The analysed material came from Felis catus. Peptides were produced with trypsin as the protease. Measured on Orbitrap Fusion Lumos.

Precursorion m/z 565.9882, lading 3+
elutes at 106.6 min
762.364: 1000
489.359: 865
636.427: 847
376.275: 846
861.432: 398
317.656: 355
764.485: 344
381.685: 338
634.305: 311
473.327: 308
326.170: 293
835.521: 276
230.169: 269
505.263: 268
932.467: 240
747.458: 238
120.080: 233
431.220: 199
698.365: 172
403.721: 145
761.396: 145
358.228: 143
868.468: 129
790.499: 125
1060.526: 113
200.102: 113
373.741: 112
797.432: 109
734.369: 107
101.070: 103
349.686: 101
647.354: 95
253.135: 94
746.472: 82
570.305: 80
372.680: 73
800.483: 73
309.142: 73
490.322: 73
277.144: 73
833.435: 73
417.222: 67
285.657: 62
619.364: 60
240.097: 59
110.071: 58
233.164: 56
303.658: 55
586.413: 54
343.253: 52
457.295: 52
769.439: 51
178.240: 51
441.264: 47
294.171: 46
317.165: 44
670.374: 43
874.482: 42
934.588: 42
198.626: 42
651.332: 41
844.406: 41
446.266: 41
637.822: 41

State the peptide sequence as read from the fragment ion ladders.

Neutral mass 1694.943 Da (precursor m/z 565.9882, 3+).

y ladder as read from the C-terminus, with water plus a proton (19.018) as the base:
y1 376.275: +357.257 = K(+229.16)
y2 489.359: +113.084 = L/I
y3 636.427: +147.068 = F
y4 764.485: +128.058 = Q
y5 835.521: +71.036 = A
y6 934.588: +99.067 = V
Last y -> MH+ (whole peptide): 761.36 = unidentified residues

From a start of one proton (1.007), the b ions read from the N-terminal end:
b1 358.228: +357.221 = Q with the terminal +229.16
b2 505.263: +147.035 = M(+15.99)
b3 634.305: +129.042 = E
b4 762.364: +128.059 = Q
b5 861.432: +99.068 = V
b6 932.467: +71.035 = A
b7 1060.526: +128.059 = Q
What remains between the final b ion and the whole peptide (MH+, less water)? 617.41 = unidentified residues

Match: [TMT6plex]-QM[Oxidation]EQVAQFLK[TMT6plex], calculated mass 1694.943 Da. Caveat: nothing in these steps tells L from I.

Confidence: confident
Ion assignments:
  376.28 y(1)+ +K[TMT6plex]
  489.36 y(2)+ +L
  636.43 y(3)+ +F
  764.49 y(4)+ +Q
  835.52 y(5)+ +A
  934.59 y(6)+ +V
  358.23 b(1)+ +[TMT6plex]-Q
  505.26 b(2)+ +M[Oxidation]
  634.31 b(3)+ +E
  762.36 b(4)+ +Q
  861.43 b(5)+ +V
  932.47 b(6)+ +A
  1060.53 b(7)+ +Q
  746.47 y(4)-H2O+
  747.46 y(4)-NH3+
  441.26 b(2)-CH4SO+
  570.31 b(3)-CH4SO+
  698.37 b(4)-CH4SO+
  797.43 b(5)-CH4SO+
  844.41 b(5)-NH3+
  868.47 b(6)-CH4SO+
  734.37 a(4)+
  833.44 a(5)+
  200.10 int AQ
  101.07 imm(Q)
  120.08 imm(F)
  230.17 cleaved tag
Probably mixed in: [TMT6plex]-ASSTANLIFEDC[Carbamidomethyl]HIPK[TMT6plex] [z=4] - y(2)+ 473.33, y(3)+ 586.41, b(5)+ 647.35, b(6)+ 761.40, b(7)+ 874.48